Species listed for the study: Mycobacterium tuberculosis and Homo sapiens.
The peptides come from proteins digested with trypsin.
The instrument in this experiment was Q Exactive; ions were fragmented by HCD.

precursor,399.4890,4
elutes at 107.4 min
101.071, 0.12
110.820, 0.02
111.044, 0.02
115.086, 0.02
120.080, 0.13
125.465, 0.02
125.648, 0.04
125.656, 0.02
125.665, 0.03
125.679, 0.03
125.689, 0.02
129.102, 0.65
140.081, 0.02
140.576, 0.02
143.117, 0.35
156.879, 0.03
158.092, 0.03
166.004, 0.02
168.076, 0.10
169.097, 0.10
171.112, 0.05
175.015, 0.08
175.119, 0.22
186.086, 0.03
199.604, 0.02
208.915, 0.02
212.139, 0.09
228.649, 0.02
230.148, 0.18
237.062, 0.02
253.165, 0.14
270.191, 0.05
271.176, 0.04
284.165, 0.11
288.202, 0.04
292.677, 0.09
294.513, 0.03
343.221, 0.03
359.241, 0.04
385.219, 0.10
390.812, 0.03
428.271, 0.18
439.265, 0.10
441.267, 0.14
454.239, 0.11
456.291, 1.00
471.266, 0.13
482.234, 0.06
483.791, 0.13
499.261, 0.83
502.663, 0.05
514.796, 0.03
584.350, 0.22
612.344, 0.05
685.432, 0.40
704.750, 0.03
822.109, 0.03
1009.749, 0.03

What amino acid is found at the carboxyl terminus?
Residue: arginine (R).

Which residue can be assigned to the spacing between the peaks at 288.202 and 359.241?
The gap is 71.039, which matches alanine (A), residue mass 71.037.

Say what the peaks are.
175.119 -> y1 +R, 288.202 -> y2 +I, 359.241 -> y3 +A, 456.291 -> y4 +P, 228.649 -> y4(2+), 685.432 -> y6 +TK, 343.221 -> y6(2+), 428.271 -> y8(2+) +GI, 270.191 -> b2 +LR, 385.219 -> b3 +D, 499.261 -> b4 +N, 612.344 -> b5 +I, 158.092 -> y1-NH3, 271.176 -> y2-NH3, 439.265 -> y4-NH3, 483.791 -> y9-NH3(2+), 253.165 -> b2-NH3, 482.234 -> b4-NH3, 471.266 -> a4, 584.350 -> a5, 143.117 -> int(GI-CO), 169.097 -> int(PA), 171.112 -> int(GI), 186.086 -> int(QG), 212.139 -> int(TK-H2O), 230.148 -> int(TK), 101.071 -> immonium Q

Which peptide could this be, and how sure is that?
{"LRDNIQGITKPAIR": 0.99}

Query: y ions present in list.
y1, y2, y3, y4, y6 and y8.